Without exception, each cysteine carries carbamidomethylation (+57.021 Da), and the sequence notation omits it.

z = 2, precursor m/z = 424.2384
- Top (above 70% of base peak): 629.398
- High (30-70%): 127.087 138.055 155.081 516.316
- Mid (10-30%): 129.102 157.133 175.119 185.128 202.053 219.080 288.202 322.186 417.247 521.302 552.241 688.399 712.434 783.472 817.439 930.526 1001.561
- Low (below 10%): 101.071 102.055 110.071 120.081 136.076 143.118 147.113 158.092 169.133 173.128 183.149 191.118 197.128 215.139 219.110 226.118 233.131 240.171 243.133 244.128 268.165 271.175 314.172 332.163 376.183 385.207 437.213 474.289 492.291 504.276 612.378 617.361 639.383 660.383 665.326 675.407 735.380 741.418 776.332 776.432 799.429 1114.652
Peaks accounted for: 175.119 -> y1; 288.202 -> y2; 417.247 -> y3; 516.316 -> y4; 629.398 -> y5; 776.432 -> y6; 219.080 -> b2; 332.163 -> b3; 158.092 -> y1-NH3; 271.175 -> y2-NH3; 712.434 -> y6-CH4SO; 155.081 -> b2-CH4SO; 268.165 -> b3-CH4SO; 102.055 -> immonium E
Suggested sequence: AM(+15.99)LVELR (99%)
Modified residues: oxidation on M2
Precursor mass error: -1.3 ppm
Bonds covered: 6 of 6
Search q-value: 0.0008
Protein: NAD-specific glutamate dehydrogenase (gdhB, Q9HZE0)
Location: 1583-1589
Observed mass: 846.462 Da

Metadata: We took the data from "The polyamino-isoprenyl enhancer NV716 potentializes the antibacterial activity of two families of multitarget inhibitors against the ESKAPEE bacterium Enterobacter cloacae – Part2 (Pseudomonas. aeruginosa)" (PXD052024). The sample derives from Pseudomonas aeruginosa BWHPSA046. Sample details: strain: PAO1; material: total cell lysate; extract: streptavidin enrichment of desthiobiotin-clicked proteins. Proteins were proteolysed with trypsin. Instrument for these spectra: Q Exactive Plus. These are deconvoluted peaks, so an ion of higher charge, the precursor included, can appear at its 1+ m/z.